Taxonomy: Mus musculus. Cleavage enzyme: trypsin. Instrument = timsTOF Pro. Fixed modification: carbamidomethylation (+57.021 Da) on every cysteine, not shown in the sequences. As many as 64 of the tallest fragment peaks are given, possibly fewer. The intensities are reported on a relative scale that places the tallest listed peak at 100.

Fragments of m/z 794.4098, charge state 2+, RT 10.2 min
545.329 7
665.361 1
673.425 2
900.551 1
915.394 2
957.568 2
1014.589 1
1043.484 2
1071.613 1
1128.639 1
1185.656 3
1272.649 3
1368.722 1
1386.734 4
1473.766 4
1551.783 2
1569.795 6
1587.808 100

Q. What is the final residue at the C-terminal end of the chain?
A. K, that is, lysine.

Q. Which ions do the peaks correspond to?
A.
545.329: y5
673.425: y6
900.551: y9
957.568: y10
1014.589: y11
1071.613: y12
1128.639: y13
1185.656: y14
665.361: y16++
1386.734: y17
1473.766: y18
915.394: b14
1043.484: b15
1368.722: y17-H2O
1587.808: prec

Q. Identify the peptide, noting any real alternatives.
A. GGSGGSGGGGGGGLKPSITK (prob. 0.99)